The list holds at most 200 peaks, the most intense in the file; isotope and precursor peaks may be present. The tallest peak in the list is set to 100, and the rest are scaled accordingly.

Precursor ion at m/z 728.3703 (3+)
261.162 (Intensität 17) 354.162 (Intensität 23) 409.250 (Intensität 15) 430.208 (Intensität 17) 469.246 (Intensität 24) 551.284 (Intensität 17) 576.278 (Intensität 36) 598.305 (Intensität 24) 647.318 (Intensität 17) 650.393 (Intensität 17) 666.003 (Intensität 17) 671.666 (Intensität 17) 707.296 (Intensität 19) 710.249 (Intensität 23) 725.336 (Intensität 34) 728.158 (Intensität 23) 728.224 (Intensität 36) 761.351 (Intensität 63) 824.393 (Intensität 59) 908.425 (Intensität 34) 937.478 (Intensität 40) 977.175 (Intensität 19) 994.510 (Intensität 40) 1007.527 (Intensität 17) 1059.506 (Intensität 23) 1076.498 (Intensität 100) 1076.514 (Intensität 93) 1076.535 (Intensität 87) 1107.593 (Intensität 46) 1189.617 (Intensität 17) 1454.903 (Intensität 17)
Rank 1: AVPEPGWSAVIPAFNASEQGR, probability 90%
Modified residues: none
Formula: C98H147N27O30
Calculated mass: 2182.0807 Da
Mass error: +3.8 ppm
Matched intensity: 49%
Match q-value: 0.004
Order taken from the database: A1-V2, P3-G6, W7-S8, A9-V10, P12-A13, S17-R21
Fragment matches: y5 = 576.278 | y6 = 647.318 | y7 = 761.351 | y8 = 908.425 | y10 = 1076.514 | y11 = 1189.617 | y19^3 = 671.666 | b6 = 551.284 | b8 = 824.393 | b10 = 994.510 | b11 = 1107.593 | y10-NH3 = 1059.506 | int. PAFN = 430.208 | int. PGWSAV = 598.305

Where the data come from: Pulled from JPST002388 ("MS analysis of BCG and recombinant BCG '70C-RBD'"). The study checks expression of a recombinant fusion protein (MPB70 C-terminal region with the SARS-CoV-2 spike receptor-binding domain) in Mycobacterium bovis BCG. Culture filtrate and cell lysate of parental BCG and recombinant BCG 70C-RBD were separated by SDS-PAGE, and bands near 40 and 60 kDa were analysed by LC-MS/MS. Sample conditions: organism: Mycobacterium bovis BCG; medium: Sauton medium; extract: SDS-PAGE gel band, in-gel trypsin digest. The protease here was trypsin. The peptides were measured on TripleTOF 5600.